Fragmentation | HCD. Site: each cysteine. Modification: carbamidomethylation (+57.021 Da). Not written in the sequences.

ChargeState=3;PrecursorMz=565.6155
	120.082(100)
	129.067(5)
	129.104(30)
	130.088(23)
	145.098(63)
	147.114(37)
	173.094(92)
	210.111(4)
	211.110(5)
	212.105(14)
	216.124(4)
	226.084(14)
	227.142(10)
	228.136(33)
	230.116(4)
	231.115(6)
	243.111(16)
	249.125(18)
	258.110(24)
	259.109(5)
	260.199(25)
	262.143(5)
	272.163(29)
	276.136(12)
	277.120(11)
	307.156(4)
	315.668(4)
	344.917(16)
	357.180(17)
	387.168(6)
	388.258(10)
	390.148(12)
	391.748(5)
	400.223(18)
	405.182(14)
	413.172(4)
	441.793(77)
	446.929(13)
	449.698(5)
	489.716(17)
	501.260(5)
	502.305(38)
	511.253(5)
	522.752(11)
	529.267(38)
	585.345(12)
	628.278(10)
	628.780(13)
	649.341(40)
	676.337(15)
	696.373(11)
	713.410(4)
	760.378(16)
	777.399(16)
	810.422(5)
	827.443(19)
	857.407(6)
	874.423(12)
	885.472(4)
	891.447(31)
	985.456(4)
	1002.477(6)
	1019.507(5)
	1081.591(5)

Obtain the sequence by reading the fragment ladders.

The 3+ precursor ion, m/z 565.6155, has neutral mass 1693.825 Da.

Series: y; read from: C-terminus; start: water plus a proton (19.018):
y1 147.114: +128.096 = K
y2 260.199: +113.085 = L/I
y3 388.258: +128.059 = Q
y4 502.305: +114.047 = N
y5 649.341: +147.036 = M(+15.99)
y6 777.399: +128.058 = Q
y7 891.447: +114.048 = N
y8 1019.507: +128.060 = Q
Between the last y ion and the whole peptide (MH+): 675.32 = a stretch that the mass alone does not identify

b series, N-terminal residue first, counted from a proton (1.007):
b2 173.094: +172.087 = a gap that fits A + T (order open)
b3 272.163: +99.069 = V
b4 400.223: +128.060 = Q
b5 529.267: +129.044 = E
b6 676.337: +147.070 = F

Reading, N- to C-terminus: {172.087}VQEFQNQM[Oxidation]NQLK (unresolved stretches are given as masses). Any L could be I.

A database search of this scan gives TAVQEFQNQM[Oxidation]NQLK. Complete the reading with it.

TA weighs 172.085, for the gap of 172.087.
Its calculated mass is 1693.809 Da, and the precursor gives 1693.825.

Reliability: almost certain, 99%
What each peak is: immonium F 120.082, b2 173.094, a2 145.098, y5 649.341, y4 502.305, b5 529.267, y1 147.114, VQ internal 228.136, y7 891.447, y1-H2O 129.104, b3 272.163, y2 260.199, QE internal 258.110, y1-NH3 130.088, y7-CH4SO 827.443, b4 400.223, EF-CO internal 249.125, VQE internal 357.180, y6 777.399, QN internal 243.111, y6-NH3 760.378, b6 676.337, QEF internal 405.182, NQM[Oxidation] internal 390.148, y7-NH3 874.423, FQ internal 276.136, y5-CH4SO 585.345, EF internal 277.120, y3 388.258, QEF-H2O internal 387.168, y8-NH3 1002.477, b5-H2O 511.253, y8 1019.507, EF-H2O internal 259.109, QE-CO internal 230.116